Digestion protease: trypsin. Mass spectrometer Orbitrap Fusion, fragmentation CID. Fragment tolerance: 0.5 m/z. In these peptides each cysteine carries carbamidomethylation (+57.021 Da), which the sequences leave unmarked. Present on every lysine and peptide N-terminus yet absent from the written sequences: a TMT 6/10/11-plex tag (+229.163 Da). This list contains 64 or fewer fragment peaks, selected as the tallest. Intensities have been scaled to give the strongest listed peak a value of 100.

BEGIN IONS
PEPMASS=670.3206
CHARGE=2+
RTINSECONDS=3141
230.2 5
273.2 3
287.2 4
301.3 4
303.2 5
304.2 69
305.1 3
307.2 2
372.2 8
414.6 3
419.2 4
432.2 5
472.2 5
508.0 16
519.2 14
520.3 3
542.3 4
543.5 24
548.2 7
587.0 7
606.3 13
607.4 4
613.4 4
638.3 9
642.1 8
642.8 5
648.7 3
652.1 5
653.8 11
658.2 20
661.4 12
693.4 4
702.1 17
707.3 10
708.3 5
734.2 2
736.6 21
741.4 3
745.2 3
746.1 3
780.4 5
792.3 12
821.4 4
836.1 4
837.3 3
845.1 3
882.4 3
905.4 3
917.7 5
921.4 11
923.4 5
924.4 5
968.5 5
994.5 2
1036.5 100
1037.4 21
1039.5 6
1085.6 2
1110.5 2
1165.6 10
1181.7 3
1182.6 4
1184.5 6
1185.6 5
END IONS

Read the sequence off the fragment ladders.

A precursor at m/z 670.3206 with charge 2+ means a neutral mass of 1338.627 Da.

y-ion series, C-terminus onward, starting at 19.018 (water plus a proton):
y2 304.2: +285.2 = a gap that fits E + R, or V + W (order open)
y3 419.2: +115.0 = D
y4 548.2: +129.0 = E
y(n) 821.4: +273.2 = a gap that fits C(+57.02) + L/I, or S + W (order open)
y(n) 968.5: +147.1 = F
y(n) 1039.5: +71.0 = A
Going from the last y ion to the whole peptide (MH+): 300.1 = A with the terminal +229.16

b series read N-terminus first; origin at a proton (1.007):
b1 301.3: +300.3 = A with the terminal +229.16
b2 372.2: +70.9 = A
b3 519.2: +147.0 = F
b4 606.3: +87.1 = S
b(n) 792.3: +186.0 = a gap that fits W, or A + D, or E + G, or S + V (order open)
b(n) 921.4: +129.1 = E
b(n) 1036.5: +115.1 = D
b(n) 1165.6: +129.1 = E
Subtract the last b ion from the whole peptide (MH+, less water): 156.0 = R

What the steps support is AAFS<186.0>EDER; they leave the rest open.

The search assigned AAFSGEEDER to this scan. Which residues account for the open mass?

GE accounts for the 186.0 gap (calc. 186.064).
The whole peptide comes to 1338.625 Da, against 1338.627 measured.

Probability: 99%
Fragment annotation: 1036.5 b8+ | 304.2 y2+ | 1037.4 b8+ 13C | 519.2 b3+ | 606.3 b4+ | 792.3 b6+ | 661.4 precursor-H2O++ | 921.4 b7+ | 1165.6 b9+ | 372.2 b2+ | 548.2 y4+ | 1039.5 y9+ | 968.5 y8+ | 301.3 b1+ | 607.4 b4+ 13C | 821.4 y7+ | 419.2 y3+ | 287.2 y2-NH3+ | 273.2 a1+